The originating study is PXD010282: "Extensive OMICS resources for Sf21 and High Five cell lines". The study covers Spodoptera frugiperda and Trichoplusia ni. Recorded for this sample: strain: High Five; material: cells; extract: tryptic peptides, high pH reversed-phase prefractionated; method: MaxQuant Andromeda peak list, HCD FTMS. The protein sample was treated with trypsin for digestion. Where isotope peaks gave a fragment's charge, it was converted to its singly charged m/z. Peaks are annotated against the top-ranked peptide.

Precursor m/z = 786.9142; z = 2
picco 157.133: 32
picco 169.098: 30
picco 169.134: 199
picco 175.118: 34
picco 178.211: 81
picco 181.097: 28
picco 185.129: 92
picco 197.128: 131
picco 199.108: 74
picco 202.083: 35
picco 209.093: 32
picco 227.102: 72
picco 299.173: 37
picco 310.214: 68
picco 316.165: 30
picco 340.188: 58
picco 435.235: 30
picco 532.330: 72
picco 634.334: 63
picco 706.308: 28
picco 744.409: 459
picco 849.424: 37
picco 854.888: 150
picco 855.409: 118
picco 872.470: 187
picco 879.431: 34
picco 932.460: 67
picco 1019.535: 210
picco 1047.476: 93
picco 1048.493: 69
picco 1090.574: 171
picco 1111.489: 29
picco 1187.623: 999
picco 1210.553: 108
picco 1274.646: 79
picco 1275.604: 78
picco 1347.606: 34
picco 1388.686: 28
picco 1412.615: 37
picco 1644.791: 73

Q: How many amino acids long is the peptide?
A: Peptide length = 14 residues.

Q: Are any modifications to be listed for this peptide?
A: No, none to report.

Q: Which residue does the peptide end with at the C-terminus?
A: The residue is arginine (R).

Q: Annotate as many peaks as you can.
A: 175.118 y1 +R, 532.330 y4 +IIM, 744.409 y6 +PD, 872.470 y7 +Q, 1019.535 y8 +F, 1090.574 y9 +A, 1187.623 y10 +P, 1274.646 y11 +S, 1388.686 y12 +N, 185.129 b2 +LA, 299.173 b3 +N, 157.133 a2, 169.098 internal PA, 202.083 internal NS, 316.165 internal PAF

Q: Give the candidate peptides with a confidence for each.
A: LANSPAFQPDIIMR
Match confidence: very high, 99%

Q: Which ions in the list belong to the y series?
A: y1, y4, y6, y7, y8, y9, y10, y11 and y12.

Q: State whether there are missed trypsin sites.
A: No, none.